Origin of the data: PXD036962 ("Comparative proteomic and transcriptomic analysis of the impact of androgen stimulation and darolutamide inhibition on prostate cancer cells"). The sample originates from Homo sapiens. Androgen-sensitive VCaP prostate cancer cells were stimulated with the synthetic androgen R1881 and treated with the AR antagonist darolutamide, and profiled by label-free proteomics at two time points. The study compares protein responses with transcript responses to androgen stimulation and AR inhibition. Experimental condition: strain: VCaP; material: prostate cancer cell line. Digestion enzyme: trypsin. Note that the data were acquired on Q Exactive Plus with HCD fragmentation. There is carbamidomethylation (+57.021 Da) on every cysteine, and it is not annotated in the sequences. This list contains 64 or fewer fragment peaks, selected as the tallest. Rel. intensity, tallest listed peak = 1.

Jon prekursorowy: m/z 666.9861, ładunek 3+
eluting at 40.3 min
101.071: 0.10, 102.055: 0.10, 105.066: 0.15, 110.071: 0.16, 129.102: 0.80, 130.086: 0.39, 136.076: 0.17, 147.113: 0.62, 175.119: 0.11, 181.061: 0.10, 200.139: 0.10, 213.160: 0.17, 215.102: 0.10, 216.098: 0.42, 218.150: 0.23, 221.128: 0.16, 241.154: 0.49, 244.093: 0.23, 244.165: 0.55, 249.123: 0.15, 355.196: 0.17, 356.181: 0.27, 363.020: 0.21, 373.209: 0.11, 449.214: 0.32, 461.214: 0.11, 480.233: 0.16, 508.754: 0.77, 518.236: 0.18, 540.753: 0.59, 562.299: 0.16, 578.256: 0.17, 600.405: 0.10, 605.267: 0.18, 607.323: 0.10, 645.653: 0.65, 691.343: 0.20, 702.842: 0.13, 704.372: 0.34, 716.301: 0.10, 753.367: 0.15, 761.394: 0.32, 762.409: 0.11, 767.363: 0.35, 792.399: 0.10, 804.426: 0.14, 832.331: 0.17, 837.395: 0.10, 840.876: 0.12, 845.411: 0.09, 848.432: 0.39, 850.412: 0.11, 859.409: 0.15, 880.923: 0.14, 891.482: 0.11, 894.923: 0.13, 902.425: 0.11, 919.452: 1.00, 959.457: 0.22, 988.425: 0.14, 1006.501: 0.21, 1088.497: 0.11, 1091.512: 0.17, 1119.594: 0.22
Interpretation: RYEEILDAREEEM(ox)TAK
Confidence: very strong
Runners-up: none found
Formula: C83H135N23O32S
Error: +0.0 ppm
Organism: Homo sapiens
Measured neutral mass: 1997.936 Da
Order not fixed by the main ion series: R1-E3, A8-E11
Assignments: {"102.055": "E immonium", "129.102": "y1-H2O", "130.086": "y1-NH3", "136.076": "Y immonium", "147.113": "y1", "200.139": "y2-H2O", "218.150": "y2", "449.214": "b3", "508.754": "y9-CH4SO^2+", "540.753": "y9^2+", "578.256": "b4", "645.653": "p-CH4SO^3+", "691.343": "b5", "702.842": "b11^2+", "767.363": "b12^2+", "804.426": "b6", "840.876": "b13^2+", "902.425": "b7-NH3", "919.452": "b7"}